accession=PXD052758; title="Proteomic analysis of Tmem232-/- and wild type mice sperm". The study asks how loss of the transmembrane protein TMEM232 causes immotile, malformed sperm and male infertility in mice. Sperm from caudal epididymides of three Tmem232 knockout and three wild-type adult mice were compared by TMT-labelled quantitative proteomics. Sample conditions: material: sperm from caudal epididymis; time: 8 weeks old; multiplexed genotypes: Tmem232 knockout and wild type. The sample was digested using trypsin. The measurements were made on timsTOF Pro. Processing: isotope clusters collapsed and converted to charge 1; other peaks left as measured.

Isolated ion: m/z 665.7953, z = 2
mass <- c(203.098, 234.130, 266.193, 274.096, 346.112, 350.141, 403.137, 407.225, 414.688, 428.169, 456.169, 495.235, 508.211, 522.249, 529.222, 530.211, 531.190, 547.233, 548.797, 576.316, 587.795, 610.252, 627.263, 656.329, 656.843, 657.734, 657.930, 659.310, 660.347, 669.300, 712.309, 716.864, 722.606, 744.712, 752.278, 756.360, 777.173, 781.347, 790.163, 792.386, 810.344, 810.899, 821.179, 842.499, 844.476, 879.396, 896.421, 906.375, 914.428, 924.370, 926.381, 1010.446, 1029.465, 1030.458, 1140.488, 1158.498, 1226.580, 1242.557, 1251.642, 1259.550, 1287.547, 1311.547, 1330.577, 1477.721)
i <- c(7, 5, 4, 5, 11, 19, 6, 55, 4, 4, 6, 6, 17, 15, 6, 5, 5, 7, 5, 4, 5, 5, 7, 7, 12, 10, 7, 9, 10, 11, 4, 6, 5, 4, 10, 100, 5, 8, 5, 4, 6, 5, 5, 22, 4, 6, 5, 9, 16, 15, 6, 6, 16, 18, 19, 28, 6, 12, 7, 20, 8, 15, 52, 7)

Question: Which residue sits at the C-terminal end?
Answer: It is lysine (K).

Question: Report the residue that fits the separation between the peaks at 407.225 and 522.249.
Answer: The gap is 115.024, which matches aspartate (D), residue mass 115.027.

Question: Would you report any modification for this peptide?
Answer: The answer is no.

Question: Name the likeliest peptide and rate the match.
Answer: ATEDGTPHDPYK
Match probability: 0.99

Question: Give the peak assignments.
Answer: y3 +PYK (407.23); y4 +D (522.25); y5 +H (659.31); y6 +P (756.36); y8 +GT (914.43); y9 +D (1029.47); y10 +E (1158.50); y11 +T (1259.55); b9 (924.37); y8-18 (896.42); y10-18 (1140.49); b5-18 (456.17); p (1330.58); PHD internal (350.14)

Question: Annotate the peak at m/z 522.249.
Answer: m/z 522.249 is due to y4, that is, the last 4 residues (DPYK), charge 1+.

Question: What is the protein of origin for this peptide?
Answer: Oxysterol-binding protein 1 (Osbp, Q3B7Z2), residues 755 to 766.

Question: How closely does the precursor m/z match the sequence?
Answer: A theoretical m/z of 665.7991 puts the error at -5.8 ppm.